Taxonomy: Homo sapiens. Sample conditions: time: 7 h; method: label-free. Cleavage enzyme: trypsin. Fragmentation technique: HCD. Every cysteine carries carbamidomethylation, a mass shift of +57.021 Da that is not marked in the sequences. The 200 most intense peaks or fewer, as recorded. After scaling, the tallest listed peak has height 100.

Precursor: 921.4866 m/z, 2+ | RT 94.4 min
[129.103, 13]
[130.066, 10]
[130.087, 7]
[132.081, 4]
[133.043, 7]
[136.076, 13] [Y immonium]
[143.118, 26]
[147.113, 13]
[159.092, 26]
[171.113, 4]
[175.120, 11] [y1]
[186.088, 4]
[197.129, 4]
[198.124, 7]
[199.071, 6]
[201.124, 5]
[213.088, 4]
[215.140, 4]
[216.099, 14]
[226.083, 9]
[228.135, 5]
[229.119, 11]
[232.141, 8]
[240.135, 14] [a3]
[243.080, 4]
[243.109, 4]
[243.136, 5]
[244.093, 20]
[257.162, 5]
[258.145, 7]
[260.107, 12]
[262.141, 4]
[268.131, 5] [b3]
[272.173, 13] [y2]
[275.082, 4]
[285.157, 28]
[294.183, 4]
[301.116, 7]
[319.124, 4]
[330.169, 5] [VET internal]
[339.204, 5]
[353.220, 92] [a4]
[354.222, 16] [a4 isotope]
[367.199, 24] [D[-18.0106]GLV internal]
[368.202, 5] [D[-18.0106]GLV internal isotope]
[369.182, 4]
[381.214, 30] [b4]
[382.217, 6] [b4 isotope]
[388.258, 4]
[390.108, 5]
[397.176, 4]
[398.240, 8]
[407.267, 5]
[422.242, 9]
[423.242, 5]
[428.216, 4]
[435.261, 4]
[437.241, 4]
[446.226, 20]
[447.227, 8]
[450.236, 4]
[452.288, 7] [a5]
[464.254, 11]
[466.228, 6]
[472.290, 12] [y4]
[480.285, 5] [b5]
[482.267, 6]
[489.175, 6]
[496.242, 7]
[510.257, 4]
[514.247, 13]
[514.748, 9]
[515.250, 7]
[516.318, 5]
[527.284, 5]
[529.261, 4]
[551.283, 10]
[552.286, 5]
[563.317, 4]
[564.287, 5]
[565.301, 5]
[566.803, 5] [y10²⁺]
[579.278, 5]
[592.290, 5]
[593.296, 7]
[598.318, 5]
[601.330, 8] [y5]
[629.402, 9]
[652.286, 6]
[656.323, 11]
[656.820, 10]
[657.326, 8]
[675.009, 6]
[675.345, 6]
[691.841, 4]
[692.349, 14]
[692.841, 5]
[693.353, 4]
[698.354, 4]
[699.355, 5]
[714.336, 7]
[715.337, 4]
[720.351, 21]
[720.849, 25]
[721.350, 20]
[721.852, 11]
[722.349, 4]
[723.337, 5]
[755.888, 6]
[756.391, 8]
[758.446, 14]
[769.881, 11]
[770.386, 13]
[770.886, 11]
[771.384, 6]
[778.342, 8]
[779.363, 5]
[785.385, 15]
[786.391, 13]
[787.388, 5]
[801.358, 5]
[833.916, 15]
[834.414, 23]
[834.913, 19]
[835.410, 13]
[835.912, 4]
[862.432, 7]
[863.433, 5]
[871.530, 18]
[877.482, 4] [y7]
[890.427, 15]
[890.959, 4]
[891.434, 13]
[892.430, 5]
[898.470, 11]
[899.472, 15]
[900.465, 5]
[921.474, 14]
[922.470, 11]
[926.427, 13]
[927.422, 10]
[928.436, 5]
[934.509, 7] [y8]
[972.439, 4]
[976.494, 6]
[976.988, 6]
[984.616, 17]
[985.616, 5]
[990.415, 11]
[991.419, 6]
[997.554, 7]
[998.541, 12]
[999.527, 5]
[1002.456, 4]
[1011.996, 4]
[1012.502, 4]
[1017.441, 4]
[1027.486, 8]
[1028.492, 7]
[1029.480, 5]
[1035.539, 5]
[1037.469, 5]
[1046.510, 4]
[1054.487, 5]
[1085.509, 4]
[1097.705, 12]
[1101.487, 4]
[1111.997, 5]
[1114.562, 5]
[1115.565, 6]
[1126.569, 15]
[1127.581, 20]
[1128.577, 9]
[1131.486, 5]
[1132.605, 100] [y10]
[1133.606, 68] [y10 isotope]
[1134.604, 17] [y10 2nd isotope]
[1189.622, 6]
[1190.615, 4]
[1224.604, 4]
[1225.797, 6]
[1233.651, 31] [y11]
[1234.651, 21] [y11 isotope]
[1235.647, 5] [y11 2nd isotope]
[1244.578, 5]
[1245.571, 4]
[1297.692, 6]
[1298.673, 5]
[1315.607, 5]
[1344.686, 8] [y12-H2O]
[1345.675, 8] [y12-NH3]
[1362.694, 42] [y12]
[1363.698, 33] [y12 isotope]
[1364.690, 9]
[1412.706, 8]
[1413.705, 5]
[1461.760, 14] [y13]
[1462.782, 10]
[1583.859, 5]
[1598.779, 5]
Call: LD[-18.0106]GLVETPTGYIESLPR (more likely than not)
Precursor neutral mass: 1840.959 Da